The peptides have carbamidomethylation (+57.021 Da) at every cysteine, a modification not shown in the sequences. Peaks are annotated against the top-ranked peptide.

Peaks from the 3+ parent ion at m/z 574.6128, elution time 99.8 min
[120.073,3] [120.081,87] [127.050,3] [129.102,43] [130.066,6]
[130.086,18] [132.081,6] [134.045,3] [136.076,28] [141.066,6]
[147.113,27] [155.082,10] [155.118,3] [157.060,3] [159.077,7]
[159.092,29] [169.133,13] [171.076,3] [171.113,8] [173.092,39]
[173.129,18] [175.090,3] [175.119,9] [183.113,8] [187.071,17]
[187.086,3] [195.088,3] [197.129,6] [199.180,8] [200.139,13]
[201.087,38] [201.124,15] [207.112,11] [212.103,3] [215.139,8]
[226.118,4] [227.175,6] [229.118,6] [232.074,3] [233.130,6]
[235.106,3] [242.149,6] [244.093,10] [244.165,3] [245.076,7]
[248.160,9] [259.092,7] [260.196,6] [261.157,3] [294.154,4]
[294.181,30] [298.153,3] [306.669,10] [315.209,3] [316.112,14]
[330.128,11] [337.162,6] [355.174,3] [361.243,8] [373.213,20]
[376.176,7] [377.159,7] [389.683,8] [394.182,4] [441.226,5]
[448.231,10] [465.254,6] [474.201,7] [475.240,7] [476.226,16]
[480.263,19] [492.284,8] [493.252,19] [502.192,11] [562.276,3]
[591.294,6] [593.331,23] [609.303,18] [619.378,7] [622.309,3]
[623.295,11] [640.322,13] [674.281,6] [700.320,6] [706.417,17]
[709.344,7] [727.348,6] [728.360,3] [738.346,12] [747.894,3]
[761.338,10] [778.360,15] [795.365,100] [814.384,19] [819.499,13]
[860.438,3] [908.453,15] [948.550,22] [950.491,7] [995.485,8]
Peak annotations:
y1 +K: 147.11
y2 +F: 294.18
y3 +W: 480.26
y4 +E: 609.30
y5 +E: 738.35
y6 +G: 795.37
y7 +L: 908.45
y8 +S: 995.49
b3 +QAH: 337.16
b4 +G: 394.18
b5 +V: 493.25
b6 +F: 640.32
b7 +S: 727.35
b8 +S: 814.38
y1-H2O: 129.10
y1-NH3: 130.09
y4-H2O: 591.29
b4-H2O: 376.18
b4-NH3: 377.16
b5-H2O: 475.24
b5-NH3: 476.23
b6-H2O: 622.31
b6-NH3: 623.30
b7-H2O: 709.34
b7-H2O^2: 355.17
a5: 465.25
int GE-CO: 159.08
int LG: 171.11
int SL-CO: 173.13
int SL-H2O: 183.11
int GE: 187.07
int HG: 195.09
int SL: 201.12
int FS-CO: 207.11
int FS: 235.11
int EE: 259.09
int HGV: 294.15
int GEE: 316.11
int HGVF: 441.23
int GEEW: 502.19
imm. F: 120.08
imm. W: 159.09
Putative IDs: {"QAHGVFSSLGEEWFK": "very strong"}
Modifications: none
Calculated mass: 1720.8209 Da
Bond coverage: 12 of 14
Source protein: Cholesterol side-chain cleavage enzyme, mitochondrial (NEMVEDRAFT_v1g176042, A7T0U6)
Position in protein: 63-77
Taxon: Nematostella vectensis
Neutral mass: 1720.817 Da
Order taken from the database: Q1-H3
Probable second peptide in the scan: AEELLTMLTK [z=2] - b2 201.09, y2 248.16, b3 330.13, y3 361.24, y4 492.28, y5 593.33, y6 706.42, y7 819.50, y8 948.55

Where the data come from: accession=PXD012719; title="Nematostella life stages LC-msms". Species of origin: Nematostella vectensis. Enzymatic digestion was performed using trypsin. The fragmentation method was HCD, and the measurements were made on Q Exactive.